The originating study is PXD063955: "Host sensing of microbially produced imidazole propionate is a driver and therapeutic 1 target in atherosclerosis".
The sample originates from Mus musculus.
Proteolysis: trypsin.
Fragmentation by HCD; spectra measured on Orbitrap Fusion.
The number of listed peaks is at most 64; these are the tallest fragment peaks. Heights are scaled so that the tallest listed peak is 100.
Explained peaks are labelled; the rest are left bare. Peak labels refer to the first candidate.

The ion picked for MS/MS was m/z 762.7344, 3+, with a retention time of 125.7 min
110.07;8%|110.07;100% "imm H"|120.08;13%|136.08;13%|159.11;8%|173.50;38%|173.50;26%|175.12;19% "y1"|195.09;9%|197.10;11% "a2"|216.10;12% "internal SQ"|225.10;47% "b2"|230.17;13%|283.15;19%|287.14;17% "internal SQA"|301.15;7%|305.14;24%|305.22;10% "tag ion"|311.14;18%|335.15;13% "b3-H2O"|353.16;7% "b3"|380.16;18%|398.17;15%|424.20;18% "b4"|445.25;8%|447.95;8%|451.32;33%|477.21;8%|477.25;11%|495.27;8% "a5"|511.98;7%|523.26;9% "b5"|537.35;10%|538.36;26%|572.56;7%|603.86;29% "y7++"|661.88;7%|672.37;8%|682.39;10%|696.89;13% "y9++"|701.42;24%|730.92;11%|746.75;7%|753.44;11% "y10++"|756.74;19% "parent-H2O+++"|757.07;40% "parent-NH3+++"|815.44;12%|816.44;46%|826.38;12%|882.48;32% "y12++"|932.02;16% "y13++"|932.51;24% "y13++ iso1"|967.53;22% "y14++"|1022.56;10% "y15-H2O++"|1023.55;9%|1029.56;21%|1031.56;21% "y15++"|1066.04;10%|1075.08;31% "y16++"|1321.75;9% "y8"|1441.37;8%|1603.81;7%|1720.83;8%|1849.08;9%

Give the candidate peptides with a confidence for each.
HSQAVEELADQLEQTK(tmtpro)R (very strong, 99%)

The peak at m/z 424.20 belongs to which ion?
Peak m/z 424.20 -> b4: the first 4 residues (HSQA), charge 1+.

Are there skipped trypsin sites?
Number missed: 1, directly after K16.

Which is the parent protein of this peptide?
Myosin-9 (Myh9, Q8VDD5), residues 1194 to 1210.

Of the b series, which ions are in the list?
b2, b3, b4 and b5.